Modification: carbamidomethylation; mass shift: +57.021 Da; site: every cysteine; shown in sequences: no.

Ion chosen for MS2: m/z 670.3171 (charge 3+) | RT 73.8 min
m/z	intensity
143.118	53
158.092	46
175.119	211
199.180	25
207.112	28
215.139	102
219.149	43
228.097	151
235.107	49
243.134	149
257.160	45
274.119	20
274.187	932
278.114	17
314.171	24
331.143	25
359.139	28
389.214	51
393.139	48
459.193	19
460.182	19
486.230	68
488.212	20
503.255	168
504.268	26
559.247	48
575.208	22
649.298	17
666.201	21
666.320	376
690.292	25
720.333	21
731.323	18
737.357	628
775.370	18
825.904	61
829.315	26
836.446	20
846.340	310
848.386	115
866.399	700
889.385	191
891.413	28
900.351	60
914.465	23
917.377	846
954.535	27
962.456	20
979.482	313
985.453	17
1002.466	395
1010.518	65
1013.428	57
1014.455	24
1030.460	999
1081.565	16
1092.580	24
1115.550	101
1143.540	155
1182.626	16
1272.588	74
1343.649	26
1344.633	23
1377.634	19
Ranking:
  [Acetyl]-ANMTDRDAIIEAYNDVR	0.99
Formula: C83H133N25O31S | Calculated monoisotopic mass: 2007.9320 Da | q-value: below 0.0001 | From protein: Coactosin-like protein (DPMN_170267, A0A9D4DYX7) | Residues the ladder does not order: A1-N2, R6-D7
Explained peaks: y(1) at 175.119; y(2) at 274.187; y(3) at 389.214; y(4) at 503.255; y(5) at 666.320; y(6) at 737.357; y(7) at 866.399; y(8) at 979.482; y(14)^2 at 825.904; b(2) at 228.097; b(3) at 359.139; b(4) at 460.182; b(5) at 575.208; b(7) at 846.340; b(8) at 917.377; b(8)^2 at 459.193; b(9) at 1030.460; b(10) at 1143.540; b(11) at 1272.588; y(1)-17 at 158.092; y(2)-17 at 257.160; y(4)-17 at 486.230; y(5)-17 at 649.298; y(6)-17 at 720.333; y(7)-18 at 848.386; y(8)-17 at 962.456; b(7)-17 at 829.315; b(8)-17 at 900.351; b(9)-17 at 1013.428; a(3) at 331.143; a(8) at 889.385; a(9) at 1002.466; a(10) at 1115.550; AY-28 internal at 207.112; IE-28 internal at 215.139; AY internal at 235.107; IE internal at 243.134; YN internal at 278.114; IEA internal at 314.171; YND internal at 393.139; TDRD internal at 488.212

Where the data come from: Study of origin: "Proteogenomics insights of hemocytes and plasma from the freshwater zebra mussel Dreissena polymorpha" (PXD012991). The sample was obtained from Dreissena polymorpha. The sample was digested using trypsin. The measurements were made on Q Exactive.